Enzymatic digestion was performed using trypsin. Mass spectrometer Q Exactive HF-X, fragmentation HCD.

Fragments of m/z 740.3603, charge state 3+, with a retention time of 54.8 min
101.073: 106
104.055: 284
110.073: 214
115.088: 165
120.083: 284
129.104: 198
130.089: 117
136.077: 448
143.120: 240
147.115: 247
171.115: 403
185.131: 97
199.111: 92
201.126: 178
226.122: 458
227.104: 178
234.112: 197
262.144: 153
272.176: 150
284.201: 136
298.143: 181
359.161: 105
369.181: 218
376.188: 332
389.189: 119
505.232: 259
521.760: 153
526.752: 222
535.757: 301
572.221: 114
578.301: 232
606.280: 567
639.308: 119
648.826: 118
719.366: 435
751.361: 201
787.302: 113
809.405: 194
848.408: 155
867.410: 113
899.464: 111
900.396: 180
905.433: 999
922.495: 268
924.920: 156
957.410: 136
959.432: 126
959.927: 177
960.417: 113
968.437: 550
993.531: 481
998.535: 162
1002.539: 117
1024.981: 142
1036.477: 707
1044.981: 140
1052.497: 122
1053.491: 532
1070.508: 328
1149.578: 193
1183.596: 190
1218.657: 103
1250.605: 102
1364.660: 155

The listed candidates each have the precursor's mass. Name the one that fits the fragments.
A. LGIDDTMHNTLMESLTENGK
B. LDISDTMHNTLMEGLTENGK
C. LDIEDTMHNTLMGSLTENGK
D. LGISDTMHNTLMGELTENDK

Answer: D
Counting the matched b and y ions gives 7 for A, 2 for B, 2 for C and 22 for D.

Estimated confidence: very strong, 99%
Fragment annotation: immonium M at 104.06; immonium H at 110.07; y1-H2O at 129.10; y1-NH3 at 130.09; a2 at 143.12; y1 at 147.12; b2 at 171.12; int. IS at 201.13; y2 at 262.14; b3 at 284.20; y3-NH3 at 359.16; y3 at 376.19; y4 at 505.23; b10-H2O++ at 526.75; b10++ at 535.76; y5 at 606.28; y6 at 719.37; y13++ at 751.36; y7 at 848.41; y15++ at 867.41; y8 at 905.43; y16++ at 924.92; y17-H2O++ at 959.43; y17-NH3++ at 959.93; y17++ at 968.44; y18++ at 1024.98; y9 at 1036.48; y19-NH3++ at 1044.98; b10-H2O at 1052.50; y19++ at 1053.49; b10 at 1070.51; b11 at 1183.60; y11 at 1250.61; y12 at 1364.66